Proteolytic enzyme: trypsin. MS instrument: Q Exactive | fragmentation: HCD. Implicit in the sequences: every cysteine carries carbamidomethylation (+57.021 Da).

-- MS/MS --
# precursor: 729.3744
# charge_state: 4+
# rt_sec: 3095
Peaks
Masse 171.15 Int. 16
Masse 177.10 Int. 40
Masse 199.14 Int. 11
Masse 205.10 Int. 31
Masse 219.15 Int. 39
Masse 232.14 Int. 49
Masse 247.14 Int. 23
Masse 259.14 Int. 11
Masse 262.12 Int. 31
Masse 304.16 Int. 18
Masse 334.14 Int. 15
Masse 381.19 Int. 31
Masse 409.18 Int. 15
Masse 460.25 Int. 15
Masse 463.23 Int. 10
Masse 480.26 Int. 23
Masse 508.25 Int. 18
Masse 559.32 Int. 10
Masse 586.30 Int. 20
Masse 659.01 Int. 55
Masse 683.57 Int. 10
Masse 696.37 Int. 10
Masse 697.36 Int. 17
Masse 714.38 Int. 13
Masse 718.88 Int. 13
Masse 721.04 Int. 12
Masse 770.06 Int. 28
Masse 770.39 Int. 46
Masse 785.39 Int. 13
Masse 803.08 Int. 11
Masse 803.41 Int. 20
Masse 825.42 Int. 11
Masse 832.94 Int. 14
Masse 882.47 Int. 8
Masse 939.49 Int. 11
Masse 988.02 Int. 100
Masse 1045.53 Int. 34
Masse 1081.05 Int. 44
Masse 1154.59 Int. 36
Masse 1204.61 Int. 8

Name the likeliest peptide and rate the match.
GFGFVVFADPNVLDRVLQDEHVIDGR 99%

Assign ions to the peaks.
171.15 -> internal VV-CO, 177.10 -> a2+, 199.14 -> internal VV, 205.10 -> b2+, 219.15 -> internal FV-CO, 232.14 -> y2+, 247.14 -> internal FV, 262.12 -> b3+, 304.16 -> internal GFV, 334.14 -> internal FAD, 381.19 -> a4+, 409.18 -> b4+, 460.25 -> y4+, 480.26 -> a5+, 508.25 -> b5+, 559.32 -> y5+, 659.01 -> y17+++, 696.37 -> y6+, 697.36 -> y18+++, 718.88 -> y12++, 721.04 -> y19+++, 770.06 -> y20+++, 770.39 -> y20+++ 13C, 803.08 -> y21+++, 803.41 -> y21+++ 13C, 825.42 -> b8+, 832.94 -> y14++, 882.47 -> y15++, 939.49 -> y16++, 988.02 -> b18++, 1045.53 -> b19++, 1081.05 -> y19++, 1154.59 -> y20++

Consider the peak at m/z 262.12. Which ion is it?
The signal at m/z 262.12 is annotated b3+: the first 3 residues (GFG), charge 1+.

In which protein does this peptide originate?
Heterogeneous nuclear ribonucleoprotein 1-like (LOC104215605, A0A1U7VBL5, Nicotiana sylvestris), residues 48 to 73; it is shared, with other genes numbering 1.